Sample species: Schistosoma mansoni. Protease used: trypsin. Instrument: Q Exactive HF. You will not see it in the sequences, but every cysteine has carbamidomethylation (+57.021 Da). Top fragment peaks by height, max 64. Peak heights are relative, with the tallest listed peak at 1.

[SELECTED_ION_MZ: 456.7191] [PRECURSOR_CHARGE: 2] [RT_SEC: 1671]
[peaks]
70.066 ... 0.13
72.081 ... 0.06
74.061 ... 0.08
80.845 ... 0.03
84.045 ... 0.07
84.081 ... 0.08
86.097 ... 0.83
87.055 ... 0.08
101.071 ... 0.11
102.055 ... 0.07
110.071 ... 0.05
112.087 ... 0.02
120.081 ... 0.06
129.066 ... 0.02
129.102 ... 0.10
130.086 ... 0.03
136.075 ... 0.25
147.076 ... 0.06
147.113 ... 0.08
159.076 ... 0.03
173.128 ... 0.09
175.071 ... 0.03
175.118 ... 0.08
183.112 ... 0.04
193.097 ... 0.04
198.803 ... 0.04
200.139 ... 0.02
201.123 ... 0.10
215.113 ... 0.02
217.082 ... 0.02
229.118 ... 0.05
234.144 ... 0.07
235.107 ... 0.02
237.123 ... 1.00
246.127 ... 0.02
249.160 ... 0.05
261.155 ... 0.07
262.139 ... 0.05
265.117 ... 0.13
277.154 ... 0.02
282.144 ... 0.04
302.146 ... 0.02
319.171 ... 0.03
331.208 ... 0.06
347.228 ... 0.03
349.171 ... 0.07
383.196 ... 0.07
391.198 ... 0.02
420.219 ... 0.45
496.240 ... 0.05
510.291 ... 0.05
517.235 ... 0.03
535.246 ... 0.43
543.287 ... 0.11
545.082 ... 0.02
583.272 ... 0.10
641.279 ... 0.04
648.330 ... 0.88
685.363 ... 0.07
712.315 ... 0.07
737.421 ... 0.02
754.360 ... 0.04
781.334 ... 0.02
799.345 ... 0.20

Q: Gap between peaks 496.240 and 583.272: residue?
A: They sit 87.032 apart, and that matches serine (S) (residue mass 87.032).

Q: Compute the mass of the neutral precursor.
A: 911.424 Da, obtained as 2 × (m/z − 1.00728).

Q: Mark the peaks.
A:
147.113,y1+
262.139,y2+
349.171,y3+
496.240,y4+
583.272,y5+
712.315,y6+
799.345,y7+
201.123,b2+
129.102,y1-H2O+
130.086,y1-NH3+
781.334,y7-H2O+
183.112,b2-H2O+
173.128,a2+
84.045,imm. E-H2O
84.081,imm. K-NH3
86.097,imm. L/I
102.055,imm. E
120.081,imm. F

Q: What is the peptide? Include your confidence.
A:
#1 LSESFSDK | almost certain

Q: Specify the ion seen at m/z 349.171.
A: The m/z 349.171 peak is y3+, meaning the last 3 residues (SDK), charge 1+.

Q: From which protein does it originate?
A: Titin (A0A5K4F2F1), residues 834 to 841; it is shared, with other genes numbering 1.

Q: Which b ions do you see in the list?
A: b2.